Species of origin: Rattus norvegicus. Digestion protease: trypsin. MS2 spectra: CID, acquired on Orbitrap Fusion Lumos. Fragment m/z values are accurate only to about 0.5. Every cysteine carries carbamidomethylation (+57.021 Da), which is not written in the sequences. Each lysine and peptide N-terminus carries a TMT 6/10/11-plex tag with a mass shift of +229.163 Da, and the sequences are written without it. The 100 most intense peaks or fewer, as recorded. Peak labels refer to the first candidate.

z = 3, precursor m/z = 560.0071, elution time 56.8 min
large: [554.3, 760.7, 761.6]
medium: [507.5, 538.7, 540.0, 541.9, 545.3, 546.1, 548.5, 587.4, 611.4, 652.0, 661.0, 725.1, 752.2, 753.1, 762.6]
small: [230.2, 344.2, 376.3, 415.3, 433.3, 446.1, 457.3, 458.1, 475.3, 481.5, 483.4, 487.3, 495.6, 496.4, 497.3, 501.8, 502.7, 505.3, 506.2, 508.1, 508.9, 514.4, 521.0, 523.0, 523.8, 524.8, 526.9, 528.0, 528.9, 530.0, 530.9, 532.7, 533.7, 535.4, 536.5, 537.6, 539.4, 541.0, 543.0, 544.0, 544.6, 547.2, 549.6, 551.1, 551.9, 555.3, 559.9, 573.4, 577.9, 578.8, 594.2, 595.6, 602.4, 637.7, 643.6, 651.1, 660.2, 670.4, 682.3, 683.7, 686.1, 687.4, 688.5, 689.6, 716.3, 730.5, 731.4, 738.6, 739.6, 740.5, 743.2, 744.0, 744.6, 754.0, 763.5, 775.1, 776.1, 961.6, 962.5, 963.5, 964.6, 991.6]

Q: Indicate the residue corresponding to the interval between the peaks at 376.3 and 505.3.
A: They sit 129.0 apart, and that matches glutamate (E) (residue mass 129.0).

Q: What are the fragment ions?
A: parent-H2O³⁺ (554.3), b7²⁺ (652.0), b6²⁺ (587.4), y6²⁺ (611.4), y4²⁺ (496.4), y2 (505.3), y1 (376.3), b5²⁺ (523.0), b4 (687.4), b2 (457.3), y2 13C (506.2), b2 13C (458.1), b4 13C (688.5)

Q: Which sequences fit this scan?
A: ARTEKEEK
ID confidence: 95%